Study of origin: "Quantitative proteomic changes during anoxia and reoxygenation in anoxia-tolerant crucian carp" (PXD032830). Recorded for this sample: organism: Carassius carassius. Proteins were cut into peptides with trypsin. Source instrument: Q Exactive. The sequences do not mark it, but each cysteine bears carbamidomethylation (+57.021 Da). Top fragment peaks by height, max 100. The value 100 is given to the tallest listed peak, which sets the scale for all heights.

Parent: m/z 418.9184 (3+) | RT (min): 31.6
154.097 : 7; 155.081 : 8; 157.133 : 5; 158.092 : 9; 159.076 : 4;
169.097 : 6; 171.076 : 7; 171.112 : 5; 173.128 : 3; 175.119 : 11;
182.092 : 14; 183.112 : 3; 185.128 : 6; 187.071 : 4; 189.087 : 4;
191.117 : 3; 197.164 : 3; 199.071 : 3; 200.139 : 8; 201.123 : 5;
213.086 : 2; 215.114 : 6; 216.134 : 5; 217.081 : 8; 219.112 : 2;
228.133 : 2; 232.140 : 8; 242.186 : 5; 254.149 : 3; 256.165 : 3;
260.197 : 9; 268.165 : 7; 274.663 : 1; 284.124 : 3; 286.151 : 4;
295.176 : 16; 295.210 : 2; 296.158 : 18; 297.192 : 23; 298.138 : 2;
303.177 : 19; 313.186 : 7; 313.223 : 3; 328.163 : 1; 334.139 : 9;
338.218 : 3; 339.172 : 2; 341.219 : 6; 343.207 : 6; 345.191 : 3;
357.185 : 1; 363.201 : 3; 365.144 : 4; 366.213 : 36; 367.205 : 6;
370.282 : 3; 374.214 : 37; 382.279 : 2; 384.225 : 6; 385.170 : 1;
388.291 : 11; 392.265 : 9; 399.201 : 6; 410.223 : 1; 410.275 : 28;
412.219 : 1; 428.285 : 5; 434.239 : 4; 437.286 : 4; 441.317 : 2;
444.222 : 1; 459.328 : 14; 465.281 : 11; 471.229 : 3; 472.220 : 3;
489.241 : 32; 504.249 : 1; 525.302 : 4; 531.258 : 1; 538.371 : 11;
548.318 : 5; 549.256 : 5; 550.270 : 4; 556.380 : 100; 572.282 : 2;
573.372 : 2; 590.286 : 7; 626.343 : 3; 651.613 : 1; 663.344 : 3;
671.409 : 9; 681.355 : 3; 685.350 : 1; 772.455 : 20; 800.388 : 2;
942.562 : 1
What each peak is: b2-H2O+ 182.092; y2-H2O+ 242.186; internal ALA 256.165; y2+ 260.197; internal DPA 284.124; b3-H2O+ 295.176; b3-NH3+ 296.158; internal PAK 297.192; b3+ 313.186; internal AKL 313.223; b4-H2O+ 366.213; y3-H2O+ 370.282; b4+ 384.225; internal TDPA 385.170; y3+ 388.291; internal PAKL 410.275; internal DPAK 412.219; y4-H2O+ 441.317; y4+ 459.328; b5-H2O+ 465.281; y5+ 556.380; y6+ 671.409; b7-H2O+ 681.355; y7+ 772.455; y9+ 942.562
Shortlist: {"QALAVTDPAKLK": "99%"}
PTMs: none | Chemical formula: C56H99N15O17 | Mass error: -0.8 ppm | Explained intensity: 48% | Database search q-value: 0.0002 | Neutral mass: 1253.733 Da
Likely also present: SKFADLTDAAGR, charge 3, m/z 417.88; its peaks: y1+ 175.119; b2+ 216.134; y2+ 232.140; y3+ 303.177; b3+ 363.201; y4+ 374.214; b4+ 434.239; y5+ 489.241; y6+ 590.286